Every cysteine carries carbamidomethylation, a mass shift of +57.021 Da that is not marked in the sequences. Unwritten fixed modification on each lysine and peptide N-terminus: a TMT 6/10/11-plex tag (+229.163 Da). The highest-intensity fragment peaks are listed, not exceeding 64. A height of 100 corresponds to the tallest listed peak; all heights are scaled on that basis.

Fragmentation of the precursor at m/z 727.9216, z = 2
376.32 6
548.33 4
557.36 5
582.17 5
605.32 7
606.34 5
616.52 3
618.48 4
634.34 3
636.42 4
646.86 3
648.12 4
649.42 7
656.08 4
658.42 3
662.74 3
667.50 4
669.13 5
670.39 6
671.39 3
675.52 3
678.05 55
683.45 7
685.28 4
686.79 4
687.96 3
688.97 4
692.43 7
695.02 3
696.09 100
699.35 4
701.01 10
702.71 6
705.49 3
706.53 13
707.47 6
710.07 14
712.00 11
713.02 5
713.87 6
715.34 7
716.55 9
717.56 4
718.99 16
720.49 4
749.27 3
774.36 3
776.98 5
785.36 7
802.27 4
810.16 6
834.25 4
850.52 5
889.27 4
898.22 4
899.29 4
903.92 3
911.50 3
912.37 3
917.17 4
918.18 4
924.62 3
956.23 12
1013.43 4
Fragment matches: [(376.32, "y1"), (1013.43, "y6"), (557.36, "b3"), (718.99, "prec-H2O++")]
Leading candidate: VIDLDM[Oxidation]FK, probability 0.90
Modifications: oxidation on M6 | Theoretical neutral mass: 1453.8256 Da | Cleavages seen: 3 of 7 | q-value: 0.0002 | Precursor neutral mass: 1453.829 Da | Stretches of unproven order: V1-I2, L4-F7

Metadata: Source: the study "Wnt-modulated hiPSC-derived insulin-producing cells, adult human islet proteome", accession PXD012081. Source species: Homo sapiens. Sample conditions: run type: fraction series; material: hiPSC-derived pancreatic endocrine cells and adult pancreatic islets (mixed in TMT pool); extract: basic pH reversed-phase peptide fraction. Protease for the digest: trypsin. Setup: Orbitrap Fusion, CID. Fragments were measured at unit resolution, so match them within 0.5 m/z.